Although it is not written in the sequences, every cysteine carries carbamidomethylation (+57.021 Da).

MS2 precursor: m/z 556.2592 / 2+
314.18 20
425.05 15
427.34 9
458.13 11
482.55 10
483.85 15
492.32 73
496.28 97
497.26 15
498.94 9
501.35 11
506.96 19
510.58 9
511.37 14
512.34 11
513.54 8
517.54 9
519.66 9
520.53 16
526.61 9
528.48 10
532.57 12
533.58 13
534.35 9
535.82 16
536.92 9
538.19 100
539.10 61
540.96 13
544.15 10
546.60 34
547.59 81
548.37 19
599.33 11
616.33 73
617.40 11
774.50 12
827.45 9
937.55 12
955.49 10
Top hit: RQSEDASYR [confident, 99%]
PTMs: none; Chemical formula: C44H70N16O18; Theoretical neutral mass: 1110.5054 Da; Precursor error: -1.4 ppm; Protein: Uncharacterized protein (NWMN_2332, A0A0H3KAC7); Position in protein: 22-30; Taxon: Staphylococcus aureus; Observed mass: 1110.504 Da; Stretches of unproven order: S3-E4
Assignments: 425.05: y3 | 496.28: y4 | 497.26: y4 iso1 | 501.35: b4 | 547.59: prec-H2O 2+ | 599.33: b5-NH3 | 616.33: b5 | 617.40: b5 iso1 | 774.50: b7 | 827.45: y7 | 937.55: b8 | 955.49: y8

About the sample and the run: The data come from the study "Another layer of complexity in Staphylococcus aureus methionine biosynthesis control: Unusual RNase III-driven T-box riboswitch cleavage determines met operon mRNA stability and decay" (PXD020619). The sample derives from Staphylococcus aureus subsp. aureus str. Newman. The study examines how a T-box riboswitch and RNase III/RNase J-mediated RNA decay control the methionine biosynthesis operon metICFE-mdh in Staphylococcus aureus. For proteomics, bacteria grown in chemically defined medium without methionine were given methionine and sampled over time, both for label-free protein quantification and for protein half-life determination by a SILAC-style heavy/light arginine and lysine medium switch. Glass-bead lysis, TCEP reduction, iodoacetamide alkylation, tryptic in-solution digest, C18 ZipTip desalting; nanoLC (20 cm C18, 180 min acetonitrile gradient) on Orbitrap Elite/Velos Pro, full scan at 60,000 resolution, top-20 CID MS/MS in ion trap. Enzymatic digestion was performed using trypsin. Fragmentation by CID. Fragments were measured at unit resolution, so match them within 0.5 m/z.